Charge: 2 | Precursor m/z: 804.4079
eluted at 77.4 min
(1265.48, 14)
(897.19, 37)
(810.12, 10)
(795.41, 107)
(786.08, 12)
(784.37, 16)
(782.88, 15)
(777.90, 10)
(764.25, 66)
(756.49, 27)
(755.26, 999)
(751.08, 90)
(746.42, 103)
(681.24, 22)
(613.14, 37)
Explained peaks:
- 681.24: y(4)
- 897.19: y(6)
- 613.14: b(4)-H3PO4
- 755.26: precursor-H3PO4++
- 795.41: precursor-H2O++
Suggested sequence: (+229.16)-IS(+79.97)NSSEFSAK(+229.16) - 45% / (+229.16)-ISNS(+79.97)SEFSAK(+229.16) - 40% / (+229.16)-ISNSS(+79.97)EFSAK(+229.16) - 5%
Taxon: Mus musculus

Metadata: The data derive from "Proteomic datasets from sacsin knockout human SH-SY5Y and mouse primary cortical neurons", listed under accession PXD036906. Biological source: Mus musculus. Protease for the digest: trypsin. Fragment ions were generated by CID. Fragment m/z values are accurate only to about 0.5.